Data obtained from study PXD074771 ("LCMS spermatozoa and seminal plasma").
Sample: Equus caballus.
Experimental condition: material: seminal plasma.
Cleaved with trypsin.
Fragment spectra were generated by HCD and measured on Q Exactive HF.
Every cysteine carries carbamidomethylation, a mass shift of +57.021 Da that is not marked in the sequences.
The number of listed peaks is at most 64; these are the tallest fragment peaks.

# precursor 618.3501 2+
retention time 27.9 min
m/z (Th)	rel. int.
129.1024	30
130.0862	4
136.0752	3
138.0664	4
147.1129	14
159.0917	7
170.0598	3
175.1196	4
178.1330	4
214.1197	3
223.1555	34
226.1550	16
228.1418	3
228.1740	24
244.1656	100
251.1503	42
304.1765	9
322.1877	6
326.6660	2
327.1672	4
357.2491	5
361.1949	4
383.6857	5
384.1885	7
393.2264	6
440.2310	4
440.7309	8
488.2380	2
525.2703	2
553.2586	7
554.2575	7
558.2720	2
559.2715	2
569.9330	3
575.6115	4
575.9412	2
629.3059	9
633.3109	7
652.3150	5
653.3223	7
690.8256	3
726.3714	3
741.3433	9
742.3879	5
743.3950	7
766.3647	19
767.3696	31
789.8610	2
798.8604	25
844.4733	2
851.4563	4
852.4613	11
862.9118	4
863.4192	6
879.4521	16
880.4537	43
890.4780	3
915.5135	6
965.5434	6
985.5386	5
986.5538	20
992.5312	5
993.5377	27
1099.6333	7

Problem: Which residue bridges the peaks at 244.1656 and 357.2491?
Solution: A difference of 113.0835 is observed; it matches leucine or isoleucine (L/I), residue mass 113.0841.

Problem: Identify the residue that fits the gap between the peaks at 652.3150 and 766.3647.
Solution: The residue matching the gap of 114.0497 is asparagine (N), residue mass 114.0429.

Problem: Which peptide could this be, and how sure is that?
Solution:
1. HLAACVNLIPK [99%]

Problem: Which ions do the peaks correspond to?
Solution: 129.1024: y1-H2O | 130.0862: y1-NH3 | 147.1129: y1 | 214.1197: int VN | 223.1555: a2 | 226.1550: y2-H2O | 244.1656: y2 | 251.1503: b2 | 304.1765: b3-H2O | 322.1877: b3 | 326.6660: b6^2+ | 357.2491: y3 | 383.6857: b7^2+ | 393.2264: b4 | 440.2310: b8^2+ | 553.2586: b5 | 652.3150: b6 | 766.3647: b7 | 851.4563: a8 | 879.4521: b8 | 985.5386: y9 | 992.5312: b9

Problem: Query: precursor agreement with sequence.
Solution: Calc. m/z 618.3501, error 0.0 ppm.

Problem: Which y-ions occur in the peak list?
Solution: y1, y2, y3 and y9.

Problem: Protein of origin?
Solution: Protein CutA (A0A9L0RZQ3), residues 322 to 332; it is shared, with other genes numbering 5.

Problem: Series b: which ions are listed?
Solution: b2, b3, b4, b5, b6, b7, b8 and b9.